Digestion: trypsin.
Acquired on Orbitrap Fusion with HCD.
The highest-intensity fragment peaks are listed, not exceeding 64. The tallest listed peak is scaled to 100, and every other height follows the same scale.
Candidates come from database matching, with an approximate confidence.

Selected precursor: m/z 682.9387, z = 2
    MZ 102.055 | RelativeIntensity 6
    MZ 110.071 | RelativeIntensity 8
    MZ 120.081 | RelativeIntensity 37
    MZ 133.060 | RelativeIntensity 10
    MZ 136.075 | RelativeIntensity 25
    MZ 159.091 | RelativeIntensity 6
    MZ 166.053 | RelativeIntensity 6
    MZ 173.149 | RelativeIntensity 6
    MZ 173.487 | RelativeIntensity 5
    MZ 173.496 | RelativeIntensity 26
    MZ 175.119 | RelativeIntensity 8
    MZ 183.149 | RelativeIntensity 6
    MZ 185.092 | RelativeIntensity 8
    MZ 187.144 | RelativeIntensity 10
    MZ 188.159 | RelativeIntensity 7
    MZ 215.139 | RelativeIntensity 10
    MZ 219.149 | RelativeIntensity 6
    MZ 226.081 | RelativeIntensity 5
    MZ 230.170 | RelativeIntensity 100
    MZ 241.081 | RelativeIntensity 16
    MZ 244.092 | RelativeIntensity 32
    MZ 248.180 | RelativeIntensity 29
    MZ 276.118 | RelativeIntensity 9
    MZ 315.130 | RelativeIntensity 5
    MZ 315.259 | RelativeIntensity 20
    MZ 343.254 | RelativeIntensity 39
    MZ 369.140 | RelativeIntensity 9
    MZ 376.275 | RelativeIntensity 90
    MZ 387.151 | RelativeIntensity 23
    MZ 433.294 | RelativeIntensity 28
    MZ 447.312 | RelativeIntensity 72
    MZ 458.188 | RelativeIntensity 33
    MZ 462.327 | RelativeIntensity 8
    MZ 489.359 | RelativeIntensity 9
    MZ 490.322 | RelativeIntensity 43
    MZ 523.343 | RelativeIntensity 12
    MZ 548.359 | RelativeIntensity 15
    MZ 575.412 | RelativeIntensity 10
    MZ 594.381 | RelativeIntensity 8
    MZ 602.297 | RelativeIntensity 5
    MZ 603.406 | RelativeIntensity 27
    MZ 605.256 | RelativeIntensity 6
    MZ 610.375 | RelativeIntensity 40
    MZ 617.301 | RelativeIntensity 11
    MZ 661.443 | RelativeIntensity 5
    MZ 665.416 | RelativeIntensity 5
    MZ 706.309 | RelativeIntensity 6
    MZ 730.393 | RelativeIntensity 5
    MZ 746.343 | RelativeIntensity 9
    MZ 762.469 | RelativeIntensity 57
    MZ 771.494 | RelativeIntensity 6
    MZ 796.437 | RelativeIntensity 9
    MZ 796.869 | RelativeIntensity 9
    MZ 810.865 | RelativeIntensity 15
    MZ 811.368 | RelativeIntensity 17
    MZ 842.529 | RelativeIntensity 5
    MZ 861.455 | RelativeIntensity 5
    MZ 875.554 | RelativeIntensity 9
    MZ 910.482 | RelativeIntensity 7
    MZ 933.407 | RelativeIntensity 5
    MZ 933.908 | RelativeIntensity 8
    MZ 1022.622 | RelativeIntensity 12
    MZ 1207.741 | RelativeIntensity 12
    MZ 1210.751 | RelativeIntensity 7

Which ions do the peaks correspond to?
y1 +K[+229.1629] (376.275); y2 +F (523.343); y3 +A (594.381); y4 +A (665.416); y5 +P (762.469); y6 +L (875.554); y7 +F (1022.622); b1 +[+229.1629]-L (343.254); b2 +F (490.322); b3 +L (603.406); b5 +PA (771.494); b6 +A (842.529); a1 (315.259); a2 (462.327); a3 (575.412); imm F (120.081); tag ion (230.170)

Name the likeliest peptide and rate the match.
[+229.1629]-LFLPAAFK[+229.1629]
Assignment confidence: 99%
Alternatives: none

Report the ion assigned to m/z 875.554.
The peak at m/z 875.554 is the ion y6, which here means the last 6 residues (LPAAFK), charge 1+.

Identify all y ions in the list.
y1, y2, y3, y4, y5, y6 and y7.